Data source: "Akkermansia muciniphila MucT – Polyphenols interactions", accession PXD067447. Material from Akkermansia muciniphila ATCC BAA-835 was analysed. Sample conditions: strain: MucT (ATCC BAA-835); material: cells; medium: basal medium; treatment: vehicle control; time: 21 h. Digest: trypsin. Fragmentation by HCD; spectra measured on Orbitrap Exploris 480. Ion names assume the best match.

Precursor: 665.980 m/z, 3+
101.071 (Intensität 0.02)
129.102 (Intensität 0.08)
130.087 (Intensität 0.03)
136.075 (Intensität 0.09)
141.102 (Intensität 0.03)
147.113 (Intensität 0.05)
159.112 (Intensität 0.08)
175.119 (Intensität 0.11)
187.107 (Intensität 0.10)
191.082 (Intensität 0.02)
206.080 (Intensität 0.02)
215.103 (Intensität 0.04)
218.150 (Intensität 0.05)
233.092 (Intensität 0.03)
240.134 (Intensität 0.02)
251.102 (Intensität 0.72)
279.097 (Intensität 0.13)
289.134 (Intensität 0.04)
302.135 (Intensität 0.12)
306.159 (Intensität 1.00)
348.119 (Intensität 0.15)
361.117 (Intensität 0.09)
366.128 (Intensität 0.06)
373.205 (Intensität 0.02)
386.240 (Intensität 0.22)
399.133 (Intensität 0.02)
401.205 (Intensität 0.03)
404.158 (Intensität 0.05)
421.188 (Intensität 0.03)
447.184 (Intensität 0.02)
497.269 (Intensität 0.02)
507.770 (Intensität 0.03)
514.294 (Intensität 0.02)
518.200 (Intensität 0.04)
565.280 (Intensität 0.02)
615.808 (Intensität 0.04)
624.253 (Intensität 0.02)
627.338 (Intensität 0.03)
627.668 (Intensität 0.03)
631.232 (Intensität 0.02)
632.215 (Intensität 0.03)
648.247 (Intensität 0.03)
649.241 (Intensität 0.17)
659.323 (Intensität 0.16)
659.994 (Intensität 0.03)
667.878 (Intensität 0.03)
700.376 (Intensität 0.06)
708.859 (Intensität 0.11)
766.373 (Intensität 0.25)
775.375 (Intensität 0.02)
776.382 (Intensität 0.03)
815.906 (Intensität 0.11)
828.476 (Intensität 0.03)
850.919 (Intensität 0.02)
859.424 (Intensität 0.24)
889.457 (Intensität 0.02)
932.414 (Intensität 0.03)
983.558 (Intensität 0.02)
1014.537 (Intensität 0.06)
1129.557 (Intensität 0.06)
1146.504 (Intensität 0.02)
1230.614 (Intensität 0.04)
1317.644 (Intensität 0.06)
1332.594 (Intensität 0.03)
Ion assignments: 101.071 is imm. Q, 129.102 is y1-H2O, 130.087 is y1-NH3, 136.075 is imm. Y, 147.113 is y1, 159.112 is internal-SV-CO, 187.107 is internal-SV, 215.103 is internal-VD, 218.150 is y2, 240.134 is internal-PAA, 251.102 is a2, 279.097 is b2, 302.135 is internal-SVD, 348.119 is b3-H2O, 366.128 is b3, 386.240 is y4, 401.205 is internal-SVDV, 447.184 is b4-H2O, 497.269 is y5-NH3, 507.770 is y9++, 514.294 is y5, 565.280 is y10++, 615.808 is y11++, 659.323 is y12++, 700.376 is y6, 708.859 is y13++, 766.373 is y14++, 815.906 is y15++, 828.476 is y7, 850.919 is y16-NH3++, 859.424 is y16++, 1014.537 is y9, 1129.557 is y10, 1230.614 is y11, 1317.644 is y12
Hits:
* DYSVDVSTDGEKWQPAAK [0.99]
Modified residues: none; Formula: C87H130N22O32; Monoisotopic mass: 1994.9222 Da; Bond coverage: 14 of 17; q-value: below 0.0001; From protein: beta-galactosidase (Amuc_0824, B2UQC2); Residues the ladder does not order: D1-Y2, G10-E11, P15-A16